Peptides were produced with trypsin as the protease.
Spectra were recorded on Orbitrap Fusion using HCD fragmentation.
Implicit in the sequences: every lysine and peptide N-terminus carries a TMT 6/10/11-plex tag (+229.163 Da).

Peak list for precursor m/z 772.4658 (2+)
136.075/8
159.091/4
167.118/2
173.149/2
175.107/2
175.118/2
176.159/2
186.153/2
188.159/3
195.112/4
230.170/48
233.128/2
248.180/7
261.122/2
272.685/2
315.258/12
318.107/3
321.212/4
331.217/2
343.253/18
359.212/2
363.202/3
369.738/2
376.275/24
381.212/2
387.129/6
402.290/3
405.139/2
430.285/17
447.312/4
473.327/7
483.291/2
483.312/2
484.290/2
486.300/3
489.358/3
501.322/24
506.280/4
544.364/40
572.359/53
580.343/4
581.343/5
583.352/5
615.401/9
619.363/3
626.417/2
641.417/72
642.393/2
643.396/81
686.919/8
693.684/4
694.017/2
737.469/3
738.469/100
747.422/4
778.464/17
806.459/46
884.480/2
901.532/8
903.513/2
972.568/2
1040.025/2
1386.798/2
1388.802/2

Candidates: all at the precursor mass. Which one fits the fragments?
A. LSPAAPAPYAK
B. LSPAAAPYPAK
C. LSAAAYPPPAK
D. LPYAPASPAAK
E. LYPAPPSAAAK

Choice C, LSAAAYPPPAK.

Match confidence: 0.99
Assignments:
376.28	y1
447.31	y2
544.36	y3
641.42	y4
738.47	y5
369.74	y5 2+
901.53	y6
972.57	y7
343.25	b1
430.29	b2
501.32	b3
572.36	b4
643.40	b5
806.46	b6
903.51	b7
483.31	b3-H2O
315.26	a1
402.29	a2
473.33	a3
615.40	a5
778.46	a6
167.12	PP-CO internal
195.11	PP internal
233.13	YP-CO internal
261.12	YP internal
363.20	PPPA internal
136.08	immonium Y
230.17	whole tag